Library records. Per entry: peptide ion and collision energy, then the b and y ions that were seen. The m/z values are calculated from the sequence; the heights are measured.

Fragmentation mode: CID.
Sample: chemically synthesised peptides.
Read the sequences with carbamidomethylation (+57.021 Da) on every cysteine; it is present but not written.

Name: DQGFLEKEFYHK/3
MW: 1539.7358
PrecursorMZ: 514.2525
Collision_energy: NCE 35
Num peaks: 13
244.093 80 b2
297.655 10 y4^2
301.114 10 b3
426.224 30 y6^2
447.235 20 y3
448.183 10 b4
490.745 20 y7^2
547.287 70 y8^2
594.303 20 y4
620.822 50 y9^2
649.332 999 y10^2
697.822 20 b11^2
723.346 10 y5

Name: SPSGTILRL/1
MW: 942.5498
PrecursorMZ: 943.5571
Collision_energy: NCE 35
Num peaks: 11
288.203 30 y2
401.287 20 y3
430.193 60 b5
514.371 60 y4
543.277 170 b6
615.419 30 y5
656.361 140 b7
672.440 90 y6
759.472 230 y7
812.462 999 b8
856.525 70 y8

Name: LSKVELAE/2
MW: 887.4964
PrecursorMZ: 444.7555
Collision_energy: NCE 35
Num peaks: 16
148.060 410 y1
201.123 190 b2
219.098 300 y2
329.218 70 b3
332.182 160 y3
335.710 10 b6^2
371.229 130 b7^2
388.213 30 y7^2
428.287 100 b4
461.224 40 y4
557.329 210 b5
560.293 80 y5
670.413 460 b6
688.388 470 y6
741.451 999 b7
775.420 280 y7

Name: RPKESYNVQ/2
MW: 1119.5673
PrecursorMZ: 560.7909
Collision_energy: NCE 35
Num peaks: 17
246.145 210 y2
254.161 450 b2
360.188 30 y3
382.256 90 b3
438.222 60 b7^2
482.740 30 y8^2
487.756 999 b8^2
511.299 180 b4
523.251 30 y4
598.331 40 b5
610.283 50 y5
739.326 20 y6
761.394 190 b6
867.421 180 y7
875.437 410 b7
964.473 40 y8
974.505 939 b8

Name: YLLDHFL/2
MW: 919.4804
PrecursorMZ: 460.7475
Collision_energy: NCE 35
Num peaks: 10
277.155 400 b2
279.170 20 y2
390.239 40 b3
395.200 30 b6^2
416.229 30 y3
531.256 120 y4
642.325 20 b5
644.340 999 y5
757.424 40 y6
789.393 30 b6

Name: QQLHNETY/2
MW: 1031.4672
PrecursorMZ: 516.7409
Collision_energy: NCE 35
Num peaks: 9
182.081 120 y1
283.129 80 y2
412.171 20 y3
426.204 240 b7^2
507.267 999 b4
663.273 10 y5
750.353 50 b6
776.357 20 y6
851.401 60 b7

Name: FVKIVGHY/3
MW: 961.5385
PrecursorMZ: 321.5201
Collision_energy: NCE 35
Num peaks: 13
182.081 151 y1
238.119 161 y4^2
244.665 20 b4^2
247.144 161 b2
294.199 182 b5^2
358.708 747 y6^2
375.239 81 b3
376.162 757 y3
391.240 212 b7^2
408.242 999 y7^2
475.230 353 y4
488.323 182 b4
588.314 141 y5

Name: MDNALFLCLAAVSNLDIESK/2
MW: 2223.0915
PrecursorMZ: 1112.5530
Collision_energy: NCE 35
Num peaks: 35
361.118 30 b3
363.187 70 y3
432.155 10 b4
476.271 30 y4
545.239 90 b5
591.298 170 y5
692.307 90 b6
704.383 80 y6
710.361 50 y13^2
766.903 20 y14^2
805.391 90 b7
818.425 140 y7
840.437 10 y15^2
896.979 20 y16^2
905.457 999 y8
932.498 30 y17^2
965.422 200 b8
1004.526 490 y9
1047.033 20 y19^2
1075.563 729 y10
1078.506 200 b9
1146.600 589 y11
1149.543 160 b10
1220.580 200 b11
1259.684 450 y12
1319.649 250 b12
1406.681 30 b13
1419.715 569 y13
1532.799 400 y14
1633.808 90 b15
1679.867 210 y15
1748.835 30 b16
1792.951 30 y16
1861.919 140 b17
1990.961 80 b18

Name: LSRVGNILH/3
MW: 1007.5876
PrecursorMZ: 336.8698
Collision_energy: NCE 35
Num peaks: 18
156.077 420 y1
201.123 20 b2
228.650 10 b4^2
248.648 20 y4^2
257.161 20 b5^2
269.161 60 y2
314.182 60 b6^2
326.692 30 y6^2
357.224 50 b3
370.724 270 b7^2
382.245 60 y3
404.743 160 y7^2
427.266 370 b8^2
448.259 999 y8^2
496.288 50 y4
513.314 10 b5
627.357 10 b6
740.441 10 b7

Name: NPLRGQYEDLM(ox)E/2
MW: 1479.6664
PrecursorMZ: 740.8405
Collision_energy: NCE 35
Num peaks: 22
295.096 280 y2
325.187 10 b3
408.180 90 y3
479.741 30 b8^2
481.288 200 b4
523.207 150 y4
537.254 100 b9^2
538.310 30 b5
578.751 50 y9^2
593.796 470 b10^2
635.293 260 y10^2
652.249 170 y5
666.368 310 b6
667.314 999 b11^2
683.819 250 y11^2
815.313 170 y6
829.432 200 b7
958.474 450 b8
1000.393 110 y8
1073.501 270 b9
1156.494 40 y9
1186.585 549 b10

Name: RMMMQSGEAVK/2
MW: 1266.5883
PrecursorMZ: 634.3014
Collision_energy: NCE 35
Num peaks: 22
246.181 125 y2
317.218 219 y3
419.189 94 b3
446.261 62 y4
476.196 187 b8^2
490.731 31 y9^2
503.282 219 y5
511.714 219 b9^2
550.230 125 b4
556.251 31 y10^2
561.249 187 b10^2
590.314 250 y6
678.288 281 b5
718.373 62 y7
765.320 187 b6
822.342 94 b7
849.413 62 y8
951.385 718 b8
980.454 62 y9
1022.422 874 b9
1111.495 62 y10
1121.490 999 b10

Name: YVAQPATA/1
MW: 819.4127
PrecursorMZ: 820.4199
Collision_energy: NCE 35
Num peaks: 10
263.139 140 b2
334.176 70 b3
359.193 999 y4
462.235 470 b4
487.251 130 y5
558.288 150 y6
559.287 50 b5
630.325 320 b6
657.357 20 y7
731.372 749 b7

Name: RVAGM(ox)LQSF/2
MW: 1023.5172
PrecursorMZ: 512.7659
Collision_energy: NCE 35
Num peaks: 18
166.086 230 y1
253.118 669 y2
256.177 30 b2
266.139 10 b5^2
322.681 30 b6^2
327.214 80 b3
381.177 90 y3
384.235 30 b4
386.710 140 b7^2
430.226 829 b8^2
494.261 360 y4
531.271 200 b5
641.296 10 y5
644.355 230 b6
698.318 60 y6
769.355 50 y7
772.413 999 b7
859.445 300 b8

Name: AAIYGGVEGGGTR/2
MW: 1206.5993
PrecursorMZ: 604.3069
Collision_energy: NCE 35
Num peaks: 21
256.166 220 b3
276.167 20 y2
333.188 70 y3
390.210 110 y4
419.229 200 b4
447.231 440 y5
476.250 440 b5
533.272 699 b6
568.788 50 y12^2
576.274 509 y6
632.340 260 b7
675.342 120 y7
732.363 400 y8
761.383 280 b8
789.385 999 y9
818.404 100 b9
875.426 40 b10
932.447 30 b11
952.448 739 y10
1033.495 30 b12
1065.532 30 y11